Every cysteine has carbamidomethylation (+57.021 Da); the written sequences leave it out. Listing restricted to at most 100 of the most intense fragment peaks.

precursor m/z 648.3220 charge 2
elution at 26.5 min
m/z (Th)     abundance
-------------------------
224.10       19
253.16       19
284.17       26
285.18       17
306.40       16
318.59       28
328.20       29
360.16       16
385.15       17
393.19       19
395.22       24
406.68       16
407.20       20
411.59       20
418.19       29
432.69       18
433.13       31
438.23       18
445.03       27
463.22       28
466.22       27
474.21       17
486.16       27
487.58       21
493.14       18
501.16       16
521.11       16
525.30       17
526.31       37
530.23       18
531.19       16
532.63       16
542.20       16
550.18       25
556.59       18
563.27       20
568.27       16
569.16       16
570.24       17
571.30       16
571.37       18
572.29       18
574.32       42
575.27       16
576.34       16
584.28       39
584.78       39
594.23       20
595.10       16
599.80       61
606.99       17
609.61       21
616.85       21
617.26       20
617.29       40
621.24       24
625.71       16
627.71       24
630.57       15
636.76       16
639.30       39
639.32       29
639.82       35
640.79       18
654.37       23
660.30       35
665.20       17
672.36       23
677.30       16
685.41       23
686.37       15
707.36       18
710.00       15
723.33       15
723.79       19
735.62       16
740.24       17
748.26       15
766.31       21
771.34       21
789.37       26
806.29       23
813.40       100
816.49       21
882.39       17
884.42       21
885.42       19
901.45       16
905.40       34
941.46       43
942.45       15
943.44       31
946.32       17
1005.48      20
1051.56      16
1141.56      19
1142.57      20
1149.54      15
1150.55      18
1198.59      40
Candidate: PGSLQCQLQHK [confident, 99%]
Mods: only the fixed ones
Calculated mass: 1294.6452 Da
Measured neutral mass: 1294.629 Da
Marked peaks:
224.10	b3-H2O
284.17	y2
407.20	y6++
466.22	b5-NH3
571.30	y9++
575.27	b10++
599.80	y10++
639.32	precursor-H2O++
639.82	precursor-NH3++
771.34	b7
813.40	y6
884.42	b8
941.46	y7
1141.56	y9
1142.57	y9 isotope
1149.54	b10
1150.55	b10 isotope
1198.59	y10

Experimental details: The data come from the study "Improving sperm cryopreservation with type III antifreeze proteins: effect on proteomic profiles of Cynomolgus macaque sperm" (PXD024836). Experimental condition: organism: Macaca fascicularis; material: sperm. Cleaved with trypsin. Recorded on timsTOF Pro.